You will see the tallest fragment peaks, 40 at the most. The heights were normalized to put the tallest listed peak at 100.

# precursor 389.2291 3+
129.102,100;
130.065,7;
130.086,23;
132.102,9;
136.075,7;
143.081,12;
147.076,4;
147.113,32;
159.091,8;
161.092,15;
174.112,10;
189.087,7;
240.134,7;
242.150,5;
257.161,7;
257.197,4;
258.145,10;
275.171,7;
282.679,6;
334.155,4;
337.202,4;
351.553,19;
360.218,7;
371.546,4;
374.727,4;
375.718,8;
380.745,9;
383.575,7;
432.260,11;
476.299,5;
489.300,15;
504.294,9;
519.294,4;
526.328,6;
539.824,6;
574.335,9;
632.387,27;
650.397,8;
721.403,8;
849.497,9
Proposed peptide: STKKFWIQK (confident)
PTMs: none | Bonds covered: 7 of 8 | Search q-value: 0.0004 | Protein: Ubiquitin carboxyl-terminal hydrolase 3 (USP3, Q9Y6I4) | Organism: Homo sapiens | Measured neutral mass: 1164.665 Da | Order not fixed by the main ion series: W6-I7
Interpreted peaks:
  129.102 y1-H2O
  130.086 y1-NH3
  147.113 y1
  161.092 a2
  189.087 b2
  257.161 y2-H2O
  258.145 y2-NH3
  275.171 y2
  360.218 y8+++
  489.300 y7++
  539.824 y8++
  574.335 y4
  721.403 y5
  849.497 y6

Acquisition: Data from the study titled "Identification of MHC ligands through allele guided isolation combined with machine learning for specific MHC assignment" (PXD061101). Species sampled: Homo sapiens. Experimental condition: strain: LP-1; material: cell line MHC class I immunopeptides; extract: sequential acetonitrile elution (mix). The spectra come from peptides that were not subjected to protease digestion. These are HCD spectra acquired on Q Exactive.